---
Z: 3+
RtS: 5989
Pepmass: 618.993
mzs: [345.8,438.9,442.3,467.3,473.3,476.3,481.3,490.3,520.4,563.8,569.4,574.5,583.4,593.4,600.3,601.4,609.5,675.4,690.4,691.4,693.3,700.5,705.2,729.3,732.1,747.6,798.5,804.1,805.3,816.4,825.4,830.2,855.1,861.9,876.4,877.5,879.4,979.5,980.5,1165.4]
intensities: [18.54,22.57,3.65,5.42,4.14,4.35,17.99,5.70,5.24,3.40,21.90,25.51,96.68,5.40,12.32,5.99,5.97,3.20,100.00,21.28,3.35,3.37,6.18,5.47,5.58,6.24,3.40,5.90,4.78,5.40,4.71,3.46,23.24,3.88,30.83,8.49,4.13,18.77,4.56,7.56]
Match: SAKVDVESYWPSLFVK
ID confidence: 0.99
PTMs: none
Elemental formula: C88H131N19O25
Theoretical neutral mass: 1853.9564 Da
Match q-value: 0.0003
Observed mass: 1853.957 Da
Stretches of unproven order: S1-V6, F14-V15
Interpreted peaks: 345.8 y6++, 438.9 y7++, 481.3 b9-H2O++, 490.3 b9++, 520.4 y8++, 563.8 y9++, 574.5 b10-H2O++, 583.4 b10++, 593.4 y5, 600.3 b6, 601.4 b6 isotope, 675.4 b12++, 690.4 y6, 691.4 y6 isotope, 729.3 b7, 732.1 b13++, 816.4 b8, 855.1 b15++, 876.4 y7, 877.5 y7 isotope, 979.5 b9, 980.5 b9 isotope, 1165.4 b10

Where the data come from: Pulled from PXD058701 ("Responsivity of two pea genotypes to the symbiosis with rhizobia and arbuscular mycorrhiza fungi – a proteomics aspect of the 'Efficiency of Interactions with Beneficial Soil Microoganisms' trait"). Organism of origin: Lathyrus oleraceus. Conditions of this sample: strain: k-3358 (low responsive); material: root; treatment: non-inoculated control; time: 4 weeks growth; medium: non-sterile soil. Digested with trypsin. The measurements used LTQ Orbitrap as the mass spectrometer and CID for fragmentation. Expect fragment mass errors of up to 0.5 m/z.